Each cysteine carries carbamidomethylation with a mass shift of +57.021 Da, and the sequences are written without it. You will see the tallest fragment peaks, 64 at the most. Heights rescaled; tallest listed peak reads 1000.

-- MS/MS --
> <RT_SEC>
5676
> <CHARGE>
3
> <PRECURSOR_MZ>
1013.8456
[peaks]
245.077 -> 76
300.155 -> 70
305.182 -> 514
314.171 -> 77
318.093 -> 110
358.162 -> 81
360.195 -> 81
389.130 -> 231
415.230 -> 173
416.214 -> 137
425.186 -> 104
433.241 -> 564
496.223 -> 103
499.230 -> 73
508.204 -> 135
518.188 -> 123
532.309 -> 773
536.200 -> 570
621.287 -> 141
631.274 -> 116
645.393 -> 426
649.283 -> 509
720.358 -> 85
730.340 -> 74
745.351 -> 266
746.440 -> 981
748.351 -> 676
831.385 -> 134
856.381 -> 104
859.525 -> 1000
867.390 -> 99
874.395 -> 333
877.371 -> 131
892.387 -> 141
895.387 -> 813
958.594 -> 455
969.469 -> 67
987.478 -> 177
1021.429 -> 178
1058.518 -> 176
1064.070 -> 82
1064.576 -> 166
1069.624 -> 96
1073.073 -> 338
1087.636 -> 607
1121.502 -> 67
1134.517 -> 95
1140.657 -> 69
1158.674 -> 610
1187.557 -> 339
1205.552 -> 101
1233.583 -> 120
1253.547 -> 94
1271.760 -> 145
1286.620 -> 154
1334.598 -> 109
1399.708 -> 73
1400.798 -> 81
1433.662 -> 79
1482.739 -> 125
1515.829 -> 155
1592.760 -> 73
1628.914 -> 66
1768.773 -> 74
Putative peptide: N[Deamidated]SDAFIVM[Oxidation]PGGFGTLDELAEVLTLVQTGK
Certainty: 98%
Modifications: deamidation on N1 and oxidation on M8 | Monoisotopic mass: 3038.5158 Da | Bonds covered: 20 of 28 | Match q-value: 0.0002 | Observed mass: 3038.515 Da
Fragment matches: 305.182 = y3; 433.241 = y4; 532.309 = y5; 645.393 = y6; 746.440 = y7; 859.525 = y8; 958.594 = y9; 1087.636 = y10; 1158.674 = y11; 1271.760 = y12; 1400.798 = y13; 1515.829 = y14; 1628.914 = y15; 1073.073 = y21(2+); 318.093 = b3; 389.130 = b4; 536.200 = b5; 649.283 = b6; 748.351 = b7; 895.387 = b8; 1253.547 = b12; 1768.773 = b17; 415.230 = y4-H2O; 416.214 = y4-NH3; 1069.624 = y10-H2O; 1140.657 = y11-H2O; 1064.070 = y21-H2O(2+); 518.188 = b5-H2O; 631.274 = b6-H2O; 730.340 = b7-H2O; 831.385 = b8-CH4SO; 877.371 = b8-H2O; 508.204 = a5; 621.287 = a6; 720.358 = a7; 867.390 = a8; 245.077 = DE internal; 300.155 = AEV internal; 314.171 = ELA internal; 358.162 = LDE internal; 360.195 = IVM[Oxidation] internal; 1064.576 = y21-H2O(2+) isotope

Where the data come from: Species sampled: Cupriavidus necator H16. Proteins were proteolysed with trypsin. Fragmentation: HCD; instrument: Q Exactive HF.